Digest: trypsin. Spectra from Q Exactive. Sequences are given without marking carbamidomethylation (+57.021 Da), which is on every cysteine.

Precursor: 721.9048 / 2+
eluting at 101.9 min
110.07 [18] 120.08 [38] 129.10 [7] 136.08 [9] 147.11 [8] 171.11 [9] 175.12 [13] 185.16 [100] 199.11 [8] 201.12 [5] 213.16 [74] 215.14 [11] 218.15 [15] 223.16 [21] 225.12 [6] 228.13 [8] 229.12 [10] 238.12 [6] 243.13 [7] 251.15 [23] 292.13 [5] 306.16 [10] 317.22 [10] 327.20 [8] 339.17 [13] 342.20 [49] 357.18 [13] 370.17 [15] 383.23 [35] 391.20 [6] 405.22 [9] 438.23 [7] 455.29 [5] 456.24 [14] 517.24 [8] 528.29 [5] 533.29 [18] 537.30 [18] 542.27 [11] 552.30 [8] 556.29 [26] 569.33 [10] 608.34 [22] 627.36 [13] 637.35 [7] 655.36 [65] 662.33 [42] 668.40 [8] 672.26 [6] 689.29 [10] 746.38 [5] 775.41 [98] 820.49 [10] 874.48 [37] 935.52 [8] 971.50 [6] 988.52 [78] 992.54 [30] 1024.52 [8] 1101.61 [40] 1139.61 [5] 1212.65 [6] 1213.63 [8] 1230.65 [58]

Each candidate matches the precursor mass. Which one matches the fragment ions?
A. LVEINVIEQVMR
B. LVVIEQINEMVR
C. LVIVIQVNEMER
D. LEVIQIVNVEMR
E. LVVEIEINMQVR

Option: A; peptide: LVEINVIEQVMR. Matched b and y ions: 15 for A, 4 for B, 3 for C, 7 for D and 4 for E.

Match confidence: 99%
Marked peaks: y1 (175.12) | a2 (185.16) | internal-VE-CO (201.12) | b2 (213.16) | internal-EI-CO (215.14) | internal-EI-H2O (225.12) | internal-IN (228.13) | internal-VE (229.12) | internal-EI (243.13) | y2 (306.16) | internal-INV (327.20) | internal-EIN-H2O (339.17) | b3 (342.20) | internal-EIN (357.18) | y3 (405.22) | b4 (455.29) | internal-VEIN (456.24) | y4 (533.29) | b5-NH3 (552.30) | b5 (569.33) | y5 (662.33) | b6 (668.40) | y6 (775.41) | y7 (874.48) | y8-NH3 (971.50) | y8 (988.52) | y9 (1101.61) | y10-H2O (1212.65) | y10-NH3 (1213.63) | y10 (1230.65)
Probably mixed in: HISFAVPTGNFGDVLAGYVAK (3+), giving y1 (147.11) | y2 (218.15) | b2 (251.15) | y3 (317.22) | y5 (537.30) | b5 (556.29) | y6 (608.34) | b6 (655.36) | y8 (820.49) | y9 (935.52) | y10 (992.54) | b10 (1024.52) | y11 (1139.61)